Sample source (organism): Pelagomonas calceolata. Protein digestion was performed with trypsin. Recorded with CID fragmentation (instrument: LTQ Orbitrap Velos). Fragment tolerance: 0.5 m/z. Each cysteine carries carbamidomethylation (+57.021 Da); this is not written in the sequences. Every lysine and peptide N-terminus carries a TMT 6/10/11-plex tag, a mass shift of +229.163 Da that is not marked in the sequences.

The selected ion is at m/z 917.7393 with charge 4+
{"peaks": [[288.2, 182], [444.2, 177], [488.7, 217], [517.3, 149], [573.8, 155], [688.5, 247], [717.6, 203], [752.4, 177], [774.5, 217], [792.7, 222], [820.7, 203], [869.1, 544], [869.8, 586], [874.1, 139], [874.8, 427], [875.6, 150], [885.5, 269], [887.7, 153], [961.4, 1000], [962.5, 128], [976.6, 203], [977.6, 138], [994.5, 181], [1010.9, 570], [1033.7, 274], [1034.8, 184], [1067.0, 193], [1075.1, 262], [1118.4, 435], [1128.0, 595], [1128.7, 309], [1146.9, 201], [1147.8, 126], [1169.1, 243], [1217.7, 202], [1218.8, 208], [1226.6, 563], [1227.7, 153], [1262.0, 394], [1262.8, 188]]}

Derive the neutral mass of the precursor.
3666.928 Da, found by subtracting 1.00728 from the m/z and multiplying the difference by 4.

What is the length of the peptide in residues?
Its length is 32 residues.

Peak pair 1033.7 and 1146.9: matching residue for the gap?
Delta = 113.2; match: leucine or isoleucine (L/I) (residue mass 113.1).

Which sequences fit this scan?
AAFDASLAGLADTSQVIAPHGKDVADAVDDLR
Posterior probability: 99%

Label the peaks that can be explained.
y2 288.2
y6 688.5
b6-18 774.5
b6 792.7
y13^2 820.7
y14^2 869.1
b16^2 874.8
b7-18 887.7
y16^2 961.4
b8 976.6
b8 iso1 977.6
b26^3 994.5
y17^2 1010.9
b9 1033.7
b9 iso1 1034.8
y19^2 1118.4
b30^3 1128.0
b10-18 1128.7
b10 1146.9
b10 iso1 1147.8
y20^2 1169.1
b11 1217.7
y22^2 1262.0

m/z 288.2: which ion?
m/z 288.2 corresponds to y2, i.e. the last 2 residues (LR), charge 1+.